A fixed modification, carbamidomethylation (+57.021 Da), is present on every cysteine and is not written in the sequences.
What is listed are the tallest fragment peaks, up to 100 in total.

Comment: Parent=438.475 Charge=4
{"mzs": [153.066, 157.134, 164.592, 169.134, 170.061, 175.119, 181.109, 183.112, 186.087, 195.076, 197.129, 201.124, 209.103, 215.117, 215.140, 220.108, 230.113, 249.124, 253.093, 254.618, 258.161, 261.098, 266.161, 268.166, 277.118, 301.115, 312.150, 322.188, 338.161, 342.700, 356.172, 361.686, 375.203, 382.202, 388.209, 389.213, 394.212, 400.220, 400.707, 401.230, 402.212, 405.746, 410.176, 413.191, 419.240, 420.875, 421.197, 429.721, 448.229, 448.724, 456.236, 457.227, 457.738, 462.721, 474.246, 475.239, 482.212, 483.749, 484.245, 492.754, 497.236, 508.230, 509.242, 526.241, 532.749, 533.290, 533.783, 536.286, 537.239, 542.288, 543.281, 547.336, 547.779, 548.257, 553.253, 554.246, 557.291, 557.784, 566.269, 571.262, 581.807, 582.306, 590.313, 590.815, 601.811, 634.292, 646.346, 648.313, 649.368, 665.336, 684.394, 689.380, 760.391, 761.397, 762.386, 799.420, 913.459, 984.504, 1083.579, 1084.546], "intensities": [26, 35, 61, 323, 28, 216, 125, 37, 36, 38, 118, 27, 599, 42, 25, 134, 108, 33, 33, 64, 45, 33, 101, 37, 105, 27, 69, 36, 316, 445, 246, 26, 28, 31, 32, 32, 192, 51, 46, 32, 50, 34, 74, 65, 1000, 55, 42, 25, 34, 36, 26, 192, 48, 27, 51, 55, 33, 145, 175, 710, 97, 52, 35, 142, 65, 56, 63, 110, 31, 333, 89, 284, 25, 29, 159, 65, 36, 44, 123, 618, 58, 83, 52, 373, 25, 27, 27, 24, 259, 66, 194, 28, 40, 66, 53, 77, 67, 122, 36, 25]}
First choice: HAFTNPVANDHKPFR (very strong)
Modifications: none; Chemical formula: C79H115N25O21; Theoretical neutral mass: 1749.8699 Da; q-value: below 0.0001; Protein match: Porin (aq_1862, O67714); Taxon: Aquifex aeolicus; Neutral mass: 1749.871 Da
Fragment matches: 175.12 y1 | 322.19 y2 | 419.24 y3 | 547.34 y4 | 684.39 y5 | 342.70 y5++ | 799.42 y6 | 913.46 y7 | 984.50 y8 | 492.75 y8++ | 1083.58 y9 | 542.29 y9++ | 590.82 y10++ | 394.21 y10+++ | 209.10 b2 | 356.17 b3 | 571.26 b5 | 401.23 y3-H2O | 402.21 y3-NH3 | 448.23 y7-H2O++ | 448.72 y7-NH3++ | 483.75 y8-H2O++ | 484.25 y8-NH3++ | 581.81 y10-H2O++ | 582.31 y10-NH3++ | 338.16 b3-H2O | 220.11 b4-H2O++ | 553.25 b5-H2O | 181.11 a2 | 169.13 internal PV-CO | 186.09 internal AN | 197.13 internal PV | 249.12 internal FT | 253.09 internal DH | 266.16 internal HK | 268.17 internal PVA | 301.12 internal AND | 497.24 internal PVAND | 634.29 internal PVANDH

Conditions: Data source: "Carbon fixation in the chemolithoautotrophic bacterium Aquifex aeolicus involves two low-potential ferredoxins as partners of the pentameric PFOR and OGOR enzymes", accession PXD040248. Source species: Aquifex aeolicus. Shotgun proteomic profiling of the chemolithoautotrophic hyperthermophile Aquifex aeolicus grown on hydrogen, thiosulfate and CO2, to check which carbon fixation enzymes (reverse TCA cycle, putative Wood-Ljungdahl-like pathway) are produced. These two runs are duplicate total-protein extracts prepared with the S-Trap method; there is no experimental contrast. Protease for the digest: trypsin. The peptide ions were fragmented by HCD; the mass spectrometer was Q Exactive.